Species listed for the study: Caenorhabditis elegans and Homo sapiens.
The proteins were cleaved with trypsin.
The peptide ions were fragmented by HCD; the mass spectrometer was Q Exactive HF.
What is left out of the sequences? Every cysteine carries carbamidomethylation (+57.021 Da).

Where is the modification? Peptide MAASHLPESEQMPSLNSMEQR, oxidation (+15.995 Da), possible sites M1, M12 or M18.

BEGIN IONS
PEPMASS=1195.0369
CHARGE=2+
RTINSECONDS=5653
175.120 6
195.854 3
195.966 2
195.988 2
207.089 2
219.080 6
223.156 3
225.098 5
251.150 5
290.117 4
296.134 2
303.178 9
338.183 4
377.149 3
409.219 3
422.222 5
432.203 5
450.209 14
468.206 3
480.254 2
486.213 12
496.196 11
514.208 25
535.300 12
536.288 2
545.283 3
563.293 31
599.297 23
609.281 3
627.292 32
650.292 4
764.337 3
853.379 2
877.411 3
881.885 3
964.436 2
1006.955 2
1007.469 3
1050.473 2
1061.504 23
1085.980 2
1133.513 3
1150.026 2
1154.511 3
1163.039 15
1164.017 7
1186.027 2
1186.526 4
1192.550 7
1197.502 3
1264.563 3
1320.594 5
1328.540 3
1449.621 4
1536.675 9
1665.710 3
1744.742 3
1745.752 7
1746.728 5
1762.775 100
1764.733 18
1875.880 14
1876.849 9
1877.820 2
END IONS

M1, not M12, is consistent with b(5) at 514.208, b(6) at 627.292 and y(15) at 1762.775. b(5) at 514.208, b(6) at 627.292 and y(15) at 1762.775 can be matched with the modification on M1, but not with it on M18. It is on M1, making the peptide M(ox)AASHLPESEQMPSLNSMEQR.

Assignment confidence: confident
Fragment annotation: 175.12 -> y(1), 303.18 -> y(2), 650.29 -> y(5), 764.34 -> y(6), 877.41 -> y(7), 964.44 -> y(8), 1061.50 -> y(9), 1192.55 -> y(10), 1320.59 -> y(11), 1449.62 -> y(12), 1536.68 -> y(13), 1665.71 -> y(14), 1762.78 -> y(15), 881.89 -> y(15)++, 1875.88 -> y(16), 1006.96 -> y(17)++, 1050.47 -> y(18)++, 1085.98 -> y(19)++, 219.08 -> b(2), 290.12 -> b(3), 377.15 -> b(4), 514.21 -> b(5), 627.29 -> b(6), 853.38 -> b(8), 1197.50 -> b(11), 1328.54 -> b(12), 1744.74 -> y(15)-H2O, 1745.75 -> y(15)-NH3, 450.21 -> b(5)-CH4SO, 496.20 -> b(5)-H2O, 563.29 -> b(6)-CH4SO, 609.28 -> b(6)-H2O, 1133.51 -> b(11)-CH4SO, 1264.56 -> b(12)-CH4SO, 486.21 -> a(5), 599.30 -> a(6), 1163.04 -> precursor-CH4SO++, 1186.03 -> precursor-H2O++, 1186.53 -> precursor-NH3++, 207.09 -> int SH-H2O, 223.16 -> int HL-CO, 225.10 -> int SH, 251.15 -> int HL, 296.13 -> int ASH, 338.18 -> int SHL, 409.22 -> int ASHL